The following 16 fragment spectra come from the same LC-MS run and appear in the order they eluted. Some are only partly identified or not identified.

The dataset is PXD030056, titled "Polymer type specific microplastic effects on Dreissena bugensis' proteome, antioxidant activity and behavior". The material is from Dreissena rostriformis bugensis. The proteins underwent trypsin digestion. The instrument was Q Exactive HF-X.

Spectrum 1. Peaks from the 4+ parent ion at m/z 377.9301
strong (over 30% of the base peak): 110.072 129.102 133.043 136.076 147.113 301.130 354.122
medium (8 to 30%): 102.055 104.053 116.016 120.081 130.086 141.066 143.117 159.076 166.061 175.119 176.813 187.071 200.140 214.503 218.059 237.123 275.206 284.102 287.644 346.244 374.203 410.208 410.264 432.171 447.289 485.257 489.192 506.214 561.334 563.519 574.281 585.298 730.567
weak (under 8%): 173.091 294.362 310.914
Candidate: FHM(+15.99)GIC(+57.02)GENTAKK
P(correct): 0.80
Competing matches: FH(+15.99)MGIC(+57.02)GENTAKK (0.20)
Marked peaks (top candidate):
102.055: imm(E)
104.053: imm(M)
110.072: imm(H)
120.081: imm(F)
129.102: y1-H2O
130.086: y1-NH3
133.043: imm(C(cam))
147.113: y1
275.206: y2
346.244: y3
374.203: y7^2+
432.171: b3
447.289: y4
489.192: b4
561.334: y5

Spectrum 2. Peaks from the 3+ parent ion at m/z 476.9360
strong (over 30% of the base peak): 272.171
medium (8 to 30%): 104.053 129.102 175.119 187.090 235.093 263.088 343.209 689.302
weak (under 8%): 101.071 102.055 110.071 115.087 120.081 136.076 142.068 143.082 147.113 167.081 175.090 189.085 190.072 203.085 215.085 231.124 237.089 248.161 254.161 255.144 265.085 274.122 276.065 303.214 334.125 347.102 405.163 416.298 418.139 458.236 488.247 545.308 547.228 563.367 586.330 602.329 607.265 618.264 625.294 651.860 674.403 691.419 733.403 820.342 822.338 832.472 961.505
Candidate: KHTEEIQFLKR
P(correct): 0.90
Marked peaks:
101.071: imm(Q)
102.055: imm(E)
110.071: imm(H)
120.081: imm(F)
175.119: y1
303.214: y2
416.298: y3
563.367: y4
625.294: b5
674.403: y5-NH3
691.419: y5
Apparently also in the isolation window: GAVNKEVFKDPAR [z=3] - y3 343.209, y4 458.236, y5 586.330, y6 733.403, y7 832.472, y8 961.505

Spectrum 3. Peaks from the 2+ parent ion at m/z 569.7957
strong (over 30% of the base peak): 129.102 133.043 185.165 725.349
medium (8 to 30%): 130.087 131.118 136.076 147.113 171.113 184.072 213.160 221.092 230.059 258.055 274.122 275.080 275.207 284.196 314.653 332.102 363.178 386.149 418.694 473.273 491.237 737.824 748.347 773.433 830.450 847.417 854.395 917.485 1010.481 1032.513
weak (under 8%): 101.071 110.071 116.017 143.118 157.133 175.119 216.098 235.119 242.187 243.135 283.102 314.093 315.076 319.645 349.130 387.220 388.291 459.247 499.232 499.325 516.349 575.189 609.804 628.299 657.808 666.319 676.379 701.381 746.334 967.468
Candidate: VAIEPHGVC(+57.02)R at M+1
P(correct): 0.90
Marked peaks:
110.071: imm(H)
133.043: imm(C(cam))
143.118: a2
171.113: b2
175.119: y1
284.196: b3
314.653: y5^2+
363.178: y6^2+
418.694: y7-H2O^2+
491.237: y4
628.299: y5
725.349: y6
854.395: y7
967.468: y8
Apparently also in the isolation window: VLC(+57.02)NGQDSGPC(+57.02)QLKK [z=3] - y1 147.113, b2 213.160, y2 275.207, y3 388.291, y4 516.349, y5 676.379, y6 773.433, y7 830.450, y8 917.485, y9 1032.513

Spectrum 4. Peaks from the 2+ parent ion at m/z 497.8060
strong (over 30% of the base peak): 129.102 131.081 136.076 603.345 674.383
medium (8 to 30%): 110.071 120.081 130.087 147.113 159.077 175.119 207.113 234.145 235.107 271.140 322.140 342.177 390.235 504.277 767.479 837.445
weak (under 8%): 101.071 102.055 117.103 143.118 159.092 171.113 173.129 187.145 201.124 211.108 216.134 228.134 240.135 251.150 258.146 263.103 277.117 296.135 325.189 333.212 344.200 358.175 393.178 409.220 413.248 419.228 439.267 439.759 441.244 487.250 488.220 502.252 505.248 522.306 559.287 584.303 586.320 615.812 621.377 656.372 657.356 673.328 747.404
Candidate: VQASHLLVK
P(correct): 0.40
Marked peaks:
101.071: imm(Q)
110.071: imm(H)
129.102: y1-H2O
130.087: y1-NH3
147.113: y1
211.108: b2-NH3
228.134: b2
439.267: y8-H2O^2+
439.759: y8-NH3^2+
505.248: b5-H2O
767.479: y7

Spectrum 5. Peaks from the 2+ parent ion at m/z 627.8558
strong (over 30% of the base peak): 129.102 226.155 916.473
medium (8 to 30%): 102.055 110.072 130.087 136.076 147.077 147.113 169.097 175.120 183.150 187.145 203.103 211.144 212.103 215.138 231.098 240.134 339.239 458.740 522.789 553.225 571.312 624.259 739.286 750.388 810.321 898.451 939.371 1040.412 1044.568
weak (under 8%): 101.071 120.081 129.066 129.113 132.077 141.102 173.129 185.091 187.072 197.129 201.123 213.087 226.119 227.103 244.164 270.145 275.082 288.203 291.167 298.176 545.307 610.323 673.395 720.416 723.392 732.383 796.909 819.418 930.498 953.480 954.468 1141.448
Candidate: LPKPGETLQGSK
P(correct): 0.99
Marked peaks:
101.071: imm(Q)
102.055: imm(E)
129.102: y1-H2O
130.087: y1-NH3
147.113: y1
183.150: a2
211.144: b2
291.167: y3
339.239: b3
458.740: y9^2+
522.789: y10^2+
571.312: y11^2+
819.418: y8
916.473: y9
1044.568: y10
Apparently also in the isolation window: TGPKPELTEEQKQEIR [z=3] - y1 175.120, y2 288.203, y4 545.307, b6 610.323, y5 673.395, y7 930.498

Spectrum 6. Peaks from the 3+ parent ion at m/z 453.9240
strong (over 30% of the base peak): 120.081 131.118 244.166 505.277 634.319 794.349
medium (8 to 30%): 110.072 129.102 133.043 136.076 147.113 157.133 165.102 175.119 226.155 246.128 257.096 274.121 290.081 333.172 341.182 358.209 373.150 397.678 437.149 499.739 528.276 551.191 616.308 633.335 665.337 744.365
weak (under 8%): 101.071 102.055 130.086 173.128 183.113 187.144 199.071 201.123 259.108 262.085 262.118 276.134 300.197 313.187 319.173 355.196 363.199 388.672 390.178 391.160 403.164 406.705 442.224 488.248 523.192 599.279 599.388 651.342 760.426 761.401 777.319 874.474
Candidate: ITATVNSLEQKR
P(correct): 0.65
Marked peaks:
101.071: imm(Q)
102.055: imm(E)
175.119: y1
187.144: a2
760.426: y6
874.474: y7
Apparently also in the isolation window: LC(+57.02)EFNPK [z=2] - y1 147.113, y2 244.166, b2 274.121, y3 358.209, b3 403.164, y4 505.277, y5 634.319, y6 794.349

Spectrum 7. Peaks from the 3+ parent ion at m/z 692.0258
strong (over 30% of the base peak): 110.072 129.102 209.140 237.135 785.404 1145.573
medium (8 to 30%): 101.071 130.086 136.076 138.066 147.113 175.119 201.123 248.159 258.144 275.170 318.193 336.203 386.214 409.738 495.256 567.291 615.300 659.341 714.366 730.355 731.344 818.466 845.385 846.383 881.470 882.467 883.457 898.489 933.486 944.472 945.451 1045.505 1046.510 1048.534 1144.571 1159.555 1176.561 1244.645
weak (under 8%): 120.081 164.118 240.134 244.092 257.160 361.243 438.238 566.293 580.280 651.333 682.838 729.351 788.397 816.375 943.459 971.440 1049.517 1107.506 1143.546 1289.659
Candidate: KLEEDVAIQDDSNQKLTK
P(correct): 0.98
Marked peaks:
101.071: imm(Q)
129.102: y1-H2O
130.086: y1-NH3
147.113: y1
248.159: y2
361.243: y3
409.738: y7^2+
580.280: y10-NH3^2+
615.300: b5
714.366: b6
729.351: b13^2+
785.404: b7
818.466: y7
881.470: b8-NH3
898.489: b8
933.486: y8
1048.534: y9
1159.555: y10-NH3
1289.659: y11

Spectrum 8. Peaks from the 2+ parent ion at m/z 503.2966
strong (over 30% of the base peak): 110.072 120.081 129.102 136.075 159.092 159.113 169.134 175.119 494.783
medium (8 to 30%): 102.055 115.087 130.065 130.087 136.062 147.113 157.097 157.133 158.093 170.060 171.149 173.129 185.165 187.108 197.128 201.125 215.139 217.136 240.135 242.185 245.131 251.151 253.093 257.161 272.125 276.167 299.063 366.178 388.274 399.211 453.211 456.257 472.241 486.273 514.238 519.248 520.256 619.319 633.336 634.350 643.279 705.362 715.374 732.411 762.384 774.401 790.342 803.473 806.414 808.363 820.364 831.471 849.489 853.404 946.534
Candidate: RGLEYLVR
P(correct): 0.98
Marked peaks:
102.055: imm(E)
136.075: imm(Y)
158.093: y1-NH3
175.119: y1
257.161: y2-NH3
456.257: b4
494.783: parent-NH3^2+
619.319: b5
715.374: b6-NH3
732.411: b6
803.473: a7
831.471: b7
849.489: y7

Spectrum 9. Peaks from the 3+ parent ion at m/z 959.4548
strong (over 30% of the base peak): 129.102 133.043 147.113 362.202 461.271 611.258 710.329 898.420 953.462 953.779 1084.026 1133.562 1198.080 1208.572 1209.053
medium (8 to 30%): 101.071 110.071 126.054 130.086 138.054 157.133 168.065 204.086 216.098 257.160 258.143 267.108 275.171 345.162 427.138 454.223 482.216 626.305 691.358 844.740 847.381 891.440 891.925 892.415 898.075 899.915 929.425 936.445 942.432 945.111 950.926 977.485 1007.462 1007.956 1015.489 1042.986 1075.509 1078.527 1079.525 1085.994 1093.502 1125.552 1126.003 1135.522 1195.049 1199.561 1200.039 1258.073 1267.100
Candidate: ALC(+57.02)HEVHTFRPFSSETGGATTEVSQK
P(correct): 0.99
Marked peaks:
101.071: imm(Q)
110.071: imm(H)
129.102: y1-H2O
130.086: y1-NH3
133.043: imm(C(cam))
147.113: y1
157.133: a2
216.098: int(SQ)
257.160: y2-H2O
258.143: y2-NH3
267.108: int(HE)
275.171: y2
345.162: b3
362.202: y3
427.138: int(C(+57.02)HE)
454.223: a4
461.271: y4
482.216: b4
611.258: b5
626.305: b10^2+
691.358: y6
710.329: b6
844.740: y23^3+
847.381: b7
891.440: y17^2+
899.915: b15^2+
953.462: parent-H2O^3+
953.779: parent-NH3^3+
977.485: y10
1007.462: b18^2+
1007.956: b18^2+ M+1
1015.489: y19^2+
1042.986: b19^2+
1075.509: y20-NH3^2+
1078.527: y11
1079.525: y11 M+1
1084.026: y20^2+
1093.502: b20^2+
1133.562: y21^2+
1135.522: b21-NH3^2+
1198.080: y22^2+
1199.561: b22-H2O^2+
1200.039: b22-NH3^2+
1208.572: b22^2+
1258.073: b23^2+

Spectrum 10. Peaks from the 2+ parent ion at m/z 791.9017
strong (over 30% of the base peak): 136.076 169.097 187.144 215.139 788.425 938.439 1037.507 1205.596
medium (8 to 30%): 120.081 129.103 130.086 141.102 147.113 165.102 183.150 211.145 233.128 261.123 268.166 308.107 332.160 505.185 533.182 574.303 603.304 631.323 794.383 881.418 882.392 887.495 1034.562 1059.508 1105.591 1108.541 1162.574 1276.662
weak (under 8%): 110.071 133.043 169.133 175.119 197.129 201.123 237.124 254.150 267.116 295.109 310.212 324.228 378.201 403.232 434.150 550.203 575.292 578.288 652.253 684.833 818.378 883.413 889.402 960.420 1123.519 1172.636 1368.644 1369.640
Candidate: TLYPAVGSYGPC(+57.02)AVK
P(correct): 0.99
Marked peaks:
129.103: y1-H2O
130.086: y1-NH3
133.043: imm(C(cam))
136.076: imm(Y)
141.102: int(PA-CO)
147.113: y1
169.097: int(PA)
187.144: a2
197.129: b2-H2O
215.139: b2
233.128: int(YP-CO)
261.123: int(YP)
268.166: int(PAV)
332.160: int(YPA)
378.201: b3
574.303: y5
603.304: y12^2+
631.323: y6
684.833: y13^2+
794.383: y7
881.418: y8
938.439: y9
1037.507: y10
1108.541: y11
1205.596: y12

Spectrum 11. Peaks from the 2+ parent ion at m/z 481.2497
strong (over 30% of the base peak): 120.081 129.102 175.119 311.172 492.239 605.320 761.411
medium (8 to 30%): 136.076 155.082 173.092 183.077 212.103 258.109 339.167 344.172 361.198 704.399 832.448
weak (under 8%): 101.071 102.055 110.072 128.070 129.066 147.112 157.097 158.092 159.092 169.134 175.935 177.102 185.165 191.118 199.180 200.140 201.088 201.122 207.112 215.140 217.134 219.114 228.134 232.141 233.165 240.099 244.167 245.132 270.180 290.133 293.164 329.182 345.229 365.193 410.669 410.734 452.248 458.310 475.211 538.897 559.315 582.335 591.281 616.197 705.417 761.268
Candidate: EAGVLMWR
P(correct): 0.99
Marked peaks:
101.071: int(AG-CO)
102.055: a1
129.066: int(AG)
129.102: int(GV-CO)
157.097: int(GV)
158.092: y1-NH3
159.092: imm(W)
173.092: a2
175.119: y1
183.077: b2-H2O
201.088: b2
228.134: int(AGV)
240.099: b3-H2O
245.132: int(LM)
258.109: b3
270.180: int(GVL)
339.167: b4-H2O
344.172: y2-NH3
361.198: y2
452.248: b5-H2O
475.211: y3-NH3
492.239: y3
605.320: y4
704.399: y5
761.411: y6
832.448: y7

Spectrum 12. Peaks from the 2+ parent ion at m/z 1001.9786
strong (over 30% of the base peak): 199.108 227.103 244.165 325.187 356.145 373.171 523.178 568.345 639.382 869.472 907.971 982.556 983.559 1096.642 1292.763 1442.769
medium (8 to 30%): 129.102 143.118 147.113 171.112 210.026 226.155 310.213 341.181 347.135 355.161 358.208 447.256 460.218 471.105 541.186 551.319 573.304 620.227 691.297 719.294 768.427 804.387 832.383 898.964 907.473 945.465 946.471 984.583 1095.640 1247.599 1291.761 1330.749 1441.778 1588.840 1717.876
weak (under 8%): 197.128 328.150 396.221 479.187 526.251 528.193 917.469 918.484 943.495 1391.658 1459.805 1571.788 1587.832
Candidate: ADSETLHAAVASYGPC(+57.02)AIK(+42.01)
P(correct): 0.50
Competing matches: (+42.01)-ADSETLHAAVASYGPC(+57.02)AIK (0.05)
Marked peaks (top candidate):
143.118: imm(K(ac))
171.112: y1-H2O

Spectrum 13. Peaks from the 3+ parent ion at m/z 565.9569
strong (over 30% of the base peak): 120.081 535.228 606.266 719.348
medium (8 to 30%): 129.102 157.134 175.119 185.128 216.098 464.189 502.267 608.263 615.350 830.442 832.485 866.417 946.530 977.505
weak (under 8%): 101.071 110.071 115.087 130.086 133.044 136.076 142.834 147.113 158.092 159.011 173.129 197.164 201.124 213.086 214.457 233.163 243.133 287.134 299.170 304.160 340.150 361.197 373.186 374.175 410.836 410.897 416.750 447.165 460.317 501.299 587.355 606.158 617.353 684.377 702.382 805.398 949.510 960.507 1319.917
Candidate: KMELISQFLAAC(+57.02)ER
P(correct): 0.99
Marked peaks:
101.071: imm(Q)
120.081: imm(F)
133.044: imm(C(cam))
157.134: int(LA-CO)
158.092: y1-NH3
173.129: int(IS-CO)
175.119: y1
185.128: int(LA)
201.124: int(IS)
216.098: int(SQ)
243.133: int(EL)
287.134: y2-NH3
299.170: b5-H2O^2+
304.160: y2
374.175: int(MEL)
447.165: y3-NH3
464.189: y3
502.267: b4
535.228: y4
587.355: a5
606.266: y5
615.350: b5
684.377: b6-H2O
702.382: b6
719.348: y6
830.442: b7
866.417: y7
949.510: a8
977.505: b8

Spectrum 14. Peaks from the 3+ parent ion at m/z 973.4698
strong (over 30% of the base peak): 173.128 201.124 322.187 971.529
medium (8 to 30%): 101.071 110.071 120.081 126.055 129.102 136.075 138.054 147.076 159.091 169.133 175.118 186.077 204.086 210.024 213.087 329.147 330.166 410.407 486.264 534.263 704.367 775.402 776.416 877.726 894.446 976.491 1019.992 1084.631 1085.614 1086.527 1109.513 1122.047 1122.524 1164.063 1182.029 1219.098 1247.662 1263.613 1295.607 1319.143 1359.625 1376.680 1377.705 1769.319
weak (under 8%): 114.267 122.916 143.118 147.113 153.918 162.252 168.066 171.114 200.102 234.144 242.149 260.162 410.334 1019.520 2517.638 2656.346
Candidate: TVEAQM(+15.99)ASDQTLNHEYLPVAGLPDFR
P(correct): 0.90
Marked peaks:
101.071: imm(Q)
110.071: imm(H)
120.081: imm(F)
136.075: imm(Y)
173.128: a2
175.118: y1
200.102: int(AQ)
201.124: b2
213.087: int(PD)
242.149: int(AGL)
322.187: y2
330.166: b3
486.264: y9^2+
534.263: y4
704.367: y6
775.402: y7
971.529: y9
976.491: y17-H2O^2+
1084.631: y10
1086.527: y19^2+
1122.047: y20^2+
1247.662: y11
1359.625: y24^2+

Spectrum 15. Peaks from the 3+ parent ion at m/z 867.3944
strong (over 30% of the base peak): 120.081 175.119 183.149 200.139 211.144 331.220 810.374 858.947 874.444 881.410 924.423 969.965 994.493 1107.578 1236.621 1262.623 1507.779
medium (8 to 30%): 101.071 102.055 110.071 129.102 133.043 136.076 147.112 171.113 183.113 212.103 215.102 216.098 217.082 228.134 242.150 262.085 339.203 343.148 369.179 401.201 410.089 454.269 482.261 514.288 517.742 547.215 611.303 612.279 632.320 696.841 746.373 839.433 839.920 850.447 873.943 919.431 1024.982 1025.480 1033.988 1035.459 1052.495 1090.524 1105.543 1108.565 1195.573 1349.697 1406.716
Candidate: C(+57.02)TVADLESEEGFPIQPSQTGFC(+57.02)K
P(correct): 0.90
Marked peaks:
101.071: imm(Q)
102.055: imm(E)
120.081: imm(F)
129.102: y1-H2O
133.043: a1
147.112: y1
262.085: b2
339.203: int(PIQ)
517.742: y9-H2O^2+
547.215: b5
612.279: y5
924.423: y8
1035.459: y9-NH3
1262.623: y11
Apparently also in the isolation window: QVTGLELIASENFASR [z=2] - y1 175.119, b2 228.134, y7 810.374, y8 881.410, y9 994.493, y10 1107.578, y11 1236.621, y12 1349.697, y14 1507.779

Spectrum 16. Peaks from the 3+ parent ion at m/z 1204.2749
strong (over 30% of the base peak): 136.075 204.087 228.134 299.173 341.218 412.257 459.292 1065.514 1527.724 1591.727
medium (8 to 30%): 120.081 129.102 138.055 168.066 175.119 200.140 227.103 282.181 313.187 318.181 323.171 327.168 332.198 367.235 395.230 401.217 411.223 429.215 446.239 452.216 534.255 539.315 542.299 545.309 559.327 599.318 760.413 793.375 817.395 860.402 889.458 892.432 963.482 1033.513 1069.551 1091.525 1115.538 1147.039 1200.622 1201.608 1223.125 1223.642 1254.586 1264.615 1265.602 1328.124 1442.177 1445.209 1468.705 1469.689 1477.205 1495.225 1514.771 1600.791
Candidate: LNLAFVANLFNTYPALEKPDDM(+15.99)EVELIEETR
P(correct): 0.99
Marked peaks:
120.081: imm(F)
136.075: imm(Y)
175.119: y1
200.140: a2
228.134: b2
282.181: int(PAL)
299.173: int(NLA)
318.181: int(AFV)
332.198: int(LAF)
341.218: b3
395.230: b4-NH3
411.223: int(PALE)
412.257: b4
446.239: int(NLAF)
534.255: y4
539.315: int(PALEK)
542.299: b5-NH3
559.327: b5
760.413: y6
860.402: y14^2+
889.458: y7
1033.513: y18-CH4SO^2+
1065.514: y18^2+
1147.039: y19^2+
1200.622: b11-NH3
1254.586: y21^2+
1264.615: y10
1328.124: y22^2+
1445.209: y25-CH4SO^2+
1468.705: y25-NH3^2+
1477.205: y25^2+
1527.724: y13-CH4SO
1591.727: y13